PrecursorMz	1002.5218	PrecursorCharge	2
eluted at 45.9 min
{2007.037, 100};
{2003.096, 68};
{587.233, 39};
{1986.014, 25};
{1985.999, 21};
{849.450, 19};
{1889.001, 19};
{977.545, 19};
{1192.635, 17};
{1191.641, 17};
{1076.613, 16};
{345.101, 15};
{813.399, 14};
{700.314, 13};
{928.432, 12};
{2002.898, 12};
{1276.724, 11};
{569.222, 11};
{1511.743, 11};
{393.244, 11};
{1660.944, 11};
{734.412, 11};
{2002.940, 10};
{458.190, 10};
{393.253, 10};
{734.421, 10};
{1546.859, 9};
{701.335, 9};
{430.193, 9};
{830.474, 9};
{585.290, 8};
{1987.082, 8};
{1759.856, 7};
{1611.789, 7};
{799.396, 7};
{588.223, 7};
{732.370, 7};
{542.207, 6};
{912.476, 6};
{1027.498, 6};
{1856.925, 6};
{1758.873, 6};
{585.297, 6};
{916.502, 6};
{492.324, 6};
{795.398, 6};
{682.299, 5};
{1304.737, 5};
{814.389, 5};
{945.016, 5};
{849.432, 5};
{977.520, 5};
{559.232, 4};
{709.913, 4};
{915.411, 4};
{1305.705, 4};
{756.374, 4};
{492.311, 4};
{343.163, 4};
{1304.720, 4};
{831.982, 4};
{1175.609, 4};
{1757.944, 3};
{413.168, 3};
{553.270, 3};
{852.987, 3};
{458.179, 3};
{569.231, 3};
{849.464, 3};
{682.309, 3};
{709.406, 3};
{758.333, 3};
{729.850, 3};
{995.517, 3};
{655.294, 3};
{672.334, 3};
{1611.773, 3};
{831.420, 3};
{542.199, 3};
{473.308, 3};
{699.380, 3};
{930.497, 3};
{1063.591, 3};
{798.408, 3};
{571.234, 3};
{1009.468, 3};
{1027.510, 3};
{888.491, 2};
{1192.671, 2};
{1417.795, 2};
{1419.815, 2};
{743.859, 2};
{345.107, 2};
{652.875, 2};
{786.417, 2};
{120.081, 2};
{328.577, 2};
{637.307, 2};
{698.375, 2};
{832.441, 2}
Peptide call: DGGDIELIDVKDNQVFVK
ID confidence: confident
PTMs: none
Elemental formula: C88H142N22O31
Theoretical neutral mass: 2003.0211 Da
Precursor mass error: +3.9 ppm
Share of listed intensity explained: 39%
Organism: Chryseobacterium nematophagum
Annotated peaks:
120.081: F immonium
343.163: int GGDI
345.107: b4
393.253: y3
430.193: a5
458.190: b5
492.324: y4
569.222: b6-H2O
587.233: b6
652.875: y11^2+
682.309: b7-H2O
700.314: b7
709.406: y12^2+
709.913: y12^2+ M+1
734.421: y6
795.398: b8-H2O
813.399: b8
830.474: y14^2+
831.420: y7-H2O
849.450: y7
916.502: y16^2+
928.432: b9
945.016: y17^2+
977.545: y8
1009.468: b10-H2O
1027.498: b10
1076.613: y9
1191.641: y10
1192.635: y10 M+1
1304.720: y11
1417.795: y12
1546.859: y13
1611.789: b15
1757.944: y15-NH3
1758.873: b16
1889.001: y17

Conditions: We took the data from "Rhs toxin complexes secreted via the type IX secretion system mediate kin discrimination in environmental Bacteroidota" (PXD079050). Sample species: Chryseobacterium nematophagum. Conditions of this sample: material: culture supernatant (secreted proteins); time: overnight culture; extract: TCA precipitation. Protease for the digest: trypsin. Spectrometer: timsTOF HT.